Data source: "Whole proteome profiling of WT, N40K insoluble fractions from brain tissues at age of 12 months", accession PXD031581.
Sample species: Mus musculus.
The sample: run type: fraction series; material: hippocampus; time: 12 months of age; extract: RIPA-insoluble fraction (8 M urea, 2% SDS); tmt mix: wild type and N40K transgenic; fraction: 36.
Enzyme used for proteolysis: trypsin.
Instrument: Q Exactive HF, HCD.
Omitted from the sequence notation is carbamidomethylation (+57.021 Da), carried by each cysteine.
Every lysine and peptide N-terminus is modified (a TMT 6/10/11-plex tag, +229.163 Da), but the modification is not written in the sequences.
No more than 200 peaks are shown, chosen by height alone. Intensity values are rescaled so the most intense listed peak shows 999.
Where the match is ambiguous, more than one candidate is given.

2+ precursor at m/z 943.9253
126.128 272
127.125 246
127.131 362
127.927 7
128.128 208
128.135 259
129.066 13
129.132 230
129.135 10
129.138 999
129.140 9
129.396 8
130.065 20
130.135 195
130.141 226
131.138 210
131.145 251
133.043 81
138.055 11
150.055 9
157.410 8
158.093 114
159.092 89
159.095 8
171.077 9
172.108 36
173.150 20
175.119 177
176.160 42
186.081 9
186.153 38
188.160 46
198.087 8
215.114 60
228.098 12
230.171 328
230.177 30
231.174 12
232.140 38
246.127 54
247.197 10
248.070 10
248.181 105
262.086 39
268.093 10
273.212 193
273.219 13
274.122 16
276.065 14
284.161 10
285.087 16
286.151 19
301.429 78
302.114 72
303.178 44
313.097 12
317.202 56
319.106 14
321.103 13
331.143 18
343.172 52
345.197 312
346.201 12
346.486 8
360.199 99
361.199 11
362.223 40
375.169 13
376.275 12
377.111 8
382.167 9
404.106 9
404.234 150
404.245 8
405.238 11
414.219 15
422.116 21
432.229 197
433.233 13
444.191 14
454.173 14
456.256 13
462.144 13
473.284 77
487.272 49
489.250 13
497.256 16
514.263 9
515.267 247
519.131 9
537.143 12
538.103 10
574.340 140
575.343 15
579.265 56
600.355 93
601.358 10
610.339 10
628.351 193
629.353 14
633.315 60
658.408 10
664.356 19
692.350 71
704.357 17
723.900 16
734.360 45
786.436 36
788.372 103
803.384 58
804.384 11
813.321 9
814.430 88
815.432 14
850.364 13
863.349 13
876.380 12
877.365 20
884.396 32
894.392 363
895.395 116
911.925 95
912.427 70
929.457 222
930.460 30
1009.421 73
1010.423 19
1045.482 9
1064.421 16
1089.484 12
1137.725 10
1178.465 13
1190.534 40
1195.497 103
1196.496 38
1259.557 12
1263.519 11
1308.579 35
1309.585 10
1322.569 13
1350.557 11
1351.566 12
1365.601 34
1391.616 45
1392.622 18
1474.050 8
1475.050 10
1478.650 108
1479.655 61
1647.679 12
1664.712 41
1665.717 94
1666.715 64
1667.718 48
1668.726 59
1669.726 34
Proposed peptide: DSM[Oxidation]IWDCTCIGAGR
Certainty: 0.99
Alternative assignments: none found
Modifications: oxidation on M3; Chemical formula: C74[13C]4H124N21[15N]O26S3; Precursor mass error: +1.9 ppm; From protein: Fibronectin (Fn1, P11276); Protein positions: 118-131; Order not shown by the fragments: none
Fragment ions: 126.128 [reporter ion], 127.125 [reporter ion], 127.131 [reporter ion], 128.128 [reporter ion], 128.135 [reporter ion], 129.066 [internal GA], 129.132 [reporter ion], 129.135 [reporter ion], 129.138 [reporter ion], 129.140 [reporter ion], 130.135 [reporter ion], 130.141 [reporter ion], 131.138 [reporter ion], 131.145 [reporter ion], 133.043 [imm. C(cam)], 158.093 [y1-NH3], 159.092 [imm. W], 159.095 [y1-NH3 iso1], 175.119 [y1], 215.114 [y2-NH3], 230.171 [intact tag], 231.174 [intact tag iso1], 232.140 [y2], 246.127 [internal CI-CO], 248.070 [internal DC-CO], 262.086 [internal CT], 274.122 [internal CI], 276.065 [internal DC], 286.151 [y3-NH3], 302.114 [internal WD], 303.178 [y3], 317.202 [a1], 331.143 [internal CIG], 343.172 [y4-NH3], 345.197 [b1], 346.201 [b1 iso1], 360.199 [y4], 361.199 [y4 iso1], 375.169 [internal TCI], 377.111 [internal DCT], 404.106 [internal CTC-H2O], 404.234 [a2], 405.238 [a2 iso1], 414.219 [b2-H2O], 422.116 [internal CTC], 432.229 [b2], 433.233 [b2 iso1], 456.256 [y5-NH3], 462.144 [internal WDC], 473.284 [y5], 515.267 [b3-CH4SO], 537.143 [internal DCTC], 579.265 [b3], 628.351 [b4-CH4SO], 629.353 [b4-CH4SO iso1], 633.315 [y6], 664.356 [a4], 692.350 [b4], 734.360 [y7], 814.430 [b5-CH4SO], 815.432 [b5-CH4SO iso1], 876.380 [y8-H2O], 877.365 [y8-NH3], 894.392 [y8], 895.395 [y8 iso1], 911.925 [prec-CH4SO(2+)], 912.427 [prec-CH4SO(2+) iso1], 929.457 [b6-CH4SO], 930.460 [b6-CH4SO iso1], 1009.421 [y9], 1010.423 [y9 iso1], 1089.484 [b7-CH4SO], 1178.465 [y10-NH3], 1190.534 [b8-CH4SO], 1195.497 [y10], 1196.496 [y10 iso1], 1308.579 [y11], 1309.585 [y11 iso1], 1350.557 [b9-CH4SO], 1351.566 [b9-CH4SO iso1], 1391.616 [y12-CH4SO], 1392.622 [y12-CH4SO iso1], 1478.650 [y13-CH4SO], 1479.655 [y13-CH4SO iso1]